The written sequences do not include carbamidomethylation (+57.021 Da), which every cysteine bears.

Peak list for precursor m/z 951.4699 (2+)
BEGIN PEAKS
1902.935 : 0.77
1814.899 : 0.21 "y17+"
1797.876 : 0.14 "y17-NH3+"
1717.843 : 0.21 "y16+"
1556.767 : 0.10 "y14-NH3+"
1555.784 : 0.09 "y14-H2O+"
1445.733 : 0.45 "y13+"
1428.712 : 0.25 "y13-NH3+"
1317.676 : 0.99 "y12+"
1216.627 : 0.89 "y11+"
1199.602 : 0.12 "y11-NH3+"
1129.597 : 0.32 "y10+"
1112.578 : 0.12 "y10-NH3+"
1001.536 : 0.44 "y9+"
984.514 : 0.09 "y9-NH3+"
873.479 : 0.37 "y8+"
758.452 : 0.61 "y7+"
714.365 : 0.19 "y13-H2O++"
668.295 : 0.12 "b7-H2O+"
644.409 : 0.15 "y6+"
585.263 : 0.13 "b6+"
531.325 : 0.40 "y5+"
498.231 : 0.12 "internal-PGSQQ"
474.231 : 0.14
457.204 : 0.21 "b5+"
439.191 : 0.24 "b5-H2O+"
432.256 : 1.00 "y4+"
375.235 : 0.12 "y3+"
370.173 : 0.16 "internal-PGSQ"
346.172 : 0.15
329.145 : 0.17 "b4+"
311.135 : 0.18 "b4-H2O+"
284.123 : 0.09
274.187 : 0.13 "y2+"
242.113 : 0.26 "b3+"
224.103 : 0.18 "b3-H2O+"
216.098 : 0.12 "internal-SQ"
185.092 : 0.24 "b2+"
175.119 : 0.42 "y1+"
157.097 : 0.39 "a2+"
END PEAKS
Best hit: SPGSQQTSQQDNLVGTVR
Match confidence: 0.99
Elemental formula: C76H128N26O31
Error: +0.7 ppm
Backbone bonds with an ion: 17 of 17
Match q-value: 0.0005
Order not fixed by the main ion series: none

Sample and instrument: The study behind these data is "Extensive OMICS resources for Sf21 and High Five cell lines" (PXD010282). Species listed for the study: Spodoptera frugiperda and Trichoplusia ni. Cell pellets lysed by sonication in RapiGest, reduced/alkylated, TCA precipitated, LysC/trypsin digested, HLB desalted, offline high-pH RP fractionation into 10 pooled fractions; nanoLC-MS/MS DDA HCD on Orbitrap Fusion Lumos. Sample details: strain: Sf21; material: cells; extract: tryptic peptides, high pH reversed-phase prefractionated; method: MaxQuant Andromeda peak list, HCD FTMS. The digesting enzyme was trypsin. Processing: isotope clusters collapsed and converted to charge 1; other peaks left as measured.